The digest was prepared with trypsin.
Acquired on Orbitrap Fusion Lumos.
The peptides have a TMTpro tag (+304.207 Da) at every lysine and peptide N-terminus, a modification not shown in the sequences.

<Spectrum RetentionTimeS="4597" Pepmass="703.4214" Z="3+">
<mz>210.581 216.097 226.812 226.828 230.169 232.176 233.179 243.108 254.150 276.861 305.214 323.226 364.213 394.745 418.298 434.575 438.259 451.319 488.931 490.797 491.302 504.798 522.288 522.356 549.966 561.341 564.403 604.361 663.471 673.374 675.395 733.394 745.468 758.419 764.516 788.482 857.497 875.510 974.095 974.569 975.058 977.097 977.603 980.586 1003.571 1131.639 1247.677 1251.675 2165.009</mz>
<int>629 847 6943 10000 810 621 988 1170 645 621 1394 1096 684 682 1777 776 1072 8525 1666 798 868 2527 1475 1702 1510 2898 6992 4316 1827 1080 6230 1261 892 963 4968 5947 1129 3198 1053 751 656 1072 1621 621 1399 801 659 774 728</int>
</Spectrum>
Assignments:
451.32,y1 +K
564.40,y2 +I
663.47,y3 +V
764.52,y4 +T
418.30,b1 +L
604.36,b3 +AD
675.40,b4 +A
788.48,b5 +L
875.51,b6 +S
1003.57,b7 +Q
1131.64,b8 +Q
857.50,b6-H2O
216.10,int SQ
243.11,int QN
305.21,tag ion
First choice: LADALSQQNVTVIK 99%
Chemical formula: C81[13C]14H164N20[15N]4O28; Theoretical neutral mass: 2107.2498 Da; Precursor error: -3.5 ppm; Explained intensity: 50%; Cleavages seen: 11 of 13; Measured neutral mass: 2107.242 Da; Order taken from the database: A2-D3, N9-V10